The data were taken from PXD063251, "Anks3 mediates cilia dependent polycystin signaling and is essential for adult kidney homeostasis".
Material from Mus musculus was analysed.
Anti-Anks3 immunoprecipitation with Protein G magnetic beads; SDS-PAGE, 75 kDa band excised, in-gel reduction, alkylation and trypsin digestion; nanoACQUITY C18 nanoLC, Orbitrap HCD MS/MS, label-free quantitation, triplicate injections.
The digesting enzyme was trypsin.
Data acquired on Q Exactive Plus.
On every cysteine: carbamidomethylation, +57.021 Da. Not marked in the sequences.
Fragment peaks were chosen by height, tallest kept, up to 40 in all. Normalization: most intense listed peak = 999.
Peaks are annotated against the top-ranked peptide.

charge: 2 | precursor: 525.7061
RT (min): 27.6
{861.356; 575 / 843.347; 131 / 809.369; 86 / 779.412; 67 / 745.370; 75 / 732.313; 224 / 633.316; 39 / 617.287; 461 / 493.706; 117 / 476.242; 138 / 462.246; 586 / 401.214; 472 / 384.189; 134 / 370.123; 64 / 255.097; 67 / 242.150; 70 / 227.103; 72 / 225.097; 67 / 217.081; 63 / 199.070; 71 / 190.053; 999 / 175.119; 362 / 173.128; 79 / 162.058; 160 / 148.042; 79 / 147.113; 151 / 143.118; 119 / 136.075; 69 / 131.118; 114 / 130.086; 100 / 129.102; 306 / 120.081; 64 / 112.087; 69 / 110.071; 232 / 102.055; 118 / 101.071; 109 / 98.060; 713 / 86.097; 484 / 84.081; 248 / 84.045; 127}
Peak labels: y1 at 175.119, y3 at 401.214, y5 at 617.287, y6 at 732.313, y7 at 861.356, b1 at 190.053, y3-17 at 384.189, y7-18 at 843.347, b2-64 at 255.097, b3-64 at 370.123, a1 at 162.058, precursor-64^2 at 493.706, int SE-18 at 199.070, int SE at 217.081, int EP at 227.103, immonium E-18 at 84.045, immonium E at 102.055, immonium R-17 at 112.087
Proposed sequence: [Acetyl]-M[Oxidation]EDSEPER
Estimated confidence: near certain
Mods: acetylation on the N-terminus and oxidation on M1
Calculated monoisotopic mass: 1049.3972 Da
Error: +0.5 ppm
Share of listed intensity explained: 52%
Cleavages seen: 5 of 7
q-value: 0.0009
Measured neutral mass: 1049.398 Da
Order not fixed by the main ion series: S4-E5, P6-E7